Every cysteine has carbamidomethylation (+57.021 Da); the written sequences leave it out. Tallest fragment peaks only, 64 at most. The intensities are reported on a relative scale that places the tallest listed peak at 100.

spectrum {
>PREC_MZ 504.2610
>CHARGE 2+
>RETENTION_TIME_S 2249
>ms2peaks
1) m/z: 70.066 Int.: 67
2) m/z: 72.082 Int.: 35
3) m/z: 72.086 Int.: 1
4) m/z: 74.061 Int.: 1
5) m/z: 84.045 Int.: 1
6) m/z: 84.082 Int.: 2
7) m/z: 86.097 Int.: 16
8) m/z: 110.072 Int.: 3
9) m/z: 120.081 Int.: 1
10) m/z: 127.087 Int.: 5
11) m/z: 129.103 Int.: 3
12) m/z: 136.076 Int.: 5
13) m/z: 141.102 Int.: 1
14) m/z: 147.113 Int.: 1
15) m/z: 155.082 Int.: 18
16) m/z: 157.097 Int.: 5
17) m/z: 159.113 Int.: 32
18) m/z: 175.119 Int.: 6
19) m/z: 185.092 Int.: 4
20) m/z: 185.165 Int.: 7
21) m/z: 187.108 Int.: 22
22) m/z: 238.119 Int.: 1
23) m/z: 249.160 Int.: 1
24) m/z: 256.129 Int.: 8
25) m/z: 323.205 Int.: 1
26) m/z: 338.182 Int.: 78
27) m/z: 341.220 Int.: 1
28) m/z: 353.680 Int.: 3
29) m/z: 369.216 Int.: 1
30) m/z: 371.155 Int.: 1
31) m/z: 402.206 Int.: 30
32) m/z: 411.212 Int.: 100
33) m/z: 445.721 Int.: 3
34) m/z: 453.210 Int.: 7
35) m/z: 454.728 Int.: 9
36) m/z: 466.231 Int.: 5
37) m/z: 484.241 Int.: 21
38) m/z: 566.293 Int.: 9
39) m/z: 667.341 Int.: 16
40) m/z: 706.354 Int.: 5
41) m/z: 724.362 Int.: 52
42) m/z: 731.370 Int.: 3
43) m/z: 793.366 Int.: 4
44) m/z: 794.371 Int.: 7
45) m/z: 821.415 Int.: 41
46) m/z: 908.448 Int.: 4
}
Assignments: [(70.066, "imm(P)"), (72.082, "imm(V)"), (74.061, "imm(T)"), (86.097, "imm(L/I)"), (127.087, "int(PG-CO)"), (136.076, "imm(Y)"), (155.082, "int(PG)"), (157.097, "int(SP-CO)"), (159.113, "a2+"), (175.119, "y1+"), (185.092, "int(SP)"), (187.108, "b2+"), (238.119, "int(PGT-H2O)"), (256.129, "int(PGT)"), (338.182, "y2+"), (353.680, "y6-H2O++"), (369.216, "int(PGTL)"), (402.206, "y7-H2O++"), (411.212, "y7++"), (445.721, "y8-H2O++"), (453.210, "y3+"), (454.728, "y8++"), (484.241, "int(PGTLD)"), (566.293, "y4+"), (667.341, "y5+"), (706.354, "y6-H2O+"), (724.362, "y6+"), (821.415, "y7+"), (908.448, "y8+")]
Suggested sequence: VSPGTLDYR
Certainty: firm
PTMs: none
Share of listed intensity explained: 93%
Cleavages seen: 8 of 8
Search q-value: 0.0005
Neutral mass: 1006.507 Da

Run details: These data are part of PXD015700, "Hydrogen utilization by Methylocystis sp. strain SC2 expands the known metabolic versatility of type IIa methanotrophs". The sample under study is from Methylocystis hydrogenophila. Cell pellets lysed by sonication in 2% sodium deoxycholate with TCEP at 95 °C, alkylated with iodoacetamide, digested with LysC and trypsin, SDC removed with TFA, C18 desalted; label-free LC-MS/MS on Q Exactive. The sample: strain: SC2; material: cells. Protease for the digest: trypsin. MS/MS acquired on Q Exactive.